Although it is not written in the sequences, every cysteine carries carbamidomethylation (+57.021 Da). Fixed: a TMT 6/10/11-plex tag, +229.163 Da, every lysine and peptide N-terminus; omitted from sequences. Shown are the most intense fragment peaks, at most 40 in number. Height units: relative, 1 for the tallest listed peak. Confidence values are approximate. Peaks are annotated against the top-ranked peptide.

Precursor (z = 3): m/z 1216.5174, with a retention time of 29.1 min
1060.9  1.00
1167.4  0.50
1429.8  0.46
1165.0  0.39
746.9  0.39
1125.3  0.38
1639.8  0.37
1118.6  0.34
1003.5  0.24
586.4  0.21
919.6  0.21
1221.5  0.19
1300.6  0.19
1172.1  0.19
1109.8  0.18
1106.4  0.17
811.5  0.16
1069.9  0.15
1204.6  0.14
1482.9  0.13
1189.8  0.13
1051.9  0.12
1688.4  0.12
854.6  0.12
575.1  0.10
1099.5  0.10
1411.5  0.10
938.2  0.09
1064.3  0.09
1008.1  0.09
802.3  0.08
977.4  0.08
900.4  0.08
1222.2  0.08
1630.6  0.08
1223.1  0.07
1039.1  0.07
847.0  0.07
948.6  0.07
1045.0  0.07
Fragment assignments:
586.4: y5
802.3: y7 +SE
1099.5: y10 +PIS
1300.6: y13 +GGS
1429.8: y14 +E
575.1: b3 +ESE
977.4: b7
1106.4: b8 +E
1221.5: b9 +D
746.9: b11 2+ +RD
811.5: b12 2+ +E
919.6: b14 2+ +SE
1109.8: b17 2+ +VS[Phospho]D
1411.5: y14-H2O
1165.0: y22-H3PO4 2+
1003.5: b16-H3PO4 2+
1060.9: b17-H3PO4 2+
1125.3: b18-H3PO4 2+
1482.9: b26-H3PO4 2+
1639.8: b29-H3PO4 2+
1069.9: y20-NH3 2+ or y20-H2O 2+
1688.4: b30-H3PO4 2+ or b29 2+
What it could be:
* ESESALMEDRDESEVS[Phospho]DEGGSPISSEGQEPR, 80%
* ESESALMEDRDES[Phospho]EVSDEGGSPISSEGQEPR, 15%
* ESESALMEDRDESEVSDEGGS[Phospho]PISSEGQEPR, 5%
Source protein: Cyclin-G-associated kinase (GAK, O14976)
Residues: 814-844
Precursor neutral mass: 3646.530 Da

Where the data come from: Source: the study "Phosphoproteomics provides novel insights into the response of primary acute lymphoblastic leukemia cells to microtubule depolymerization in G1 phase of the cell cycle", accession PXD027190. The sample was prepared from Homo sapiens. RIPA lysis, FASP trypsin/LysC digestion, TMT10-plex labelling, TiO2 and Fe-NTA phosphopeptide enrichment, basic pH RP fractionation into 18 super-fractions, nanoLC C18, Orbitrap Fusion Lumos SPS-MS3. Sample details: strain: ALL-5 primary acute lymphoblastic leukemia cells; material: cells (G1 phase, elutriated); health: acute lymphoblastic leukemia; medium: Iscove's Modified Dulbecco's Medium with supplements; extract: phosphopeptide enriched (TiO2 and Fe-NTA). The digest was prepared with trypsin. Acquired on Orbitrap Fusion Lumos. MS2 resolution: low (0.5 m/z tolerance).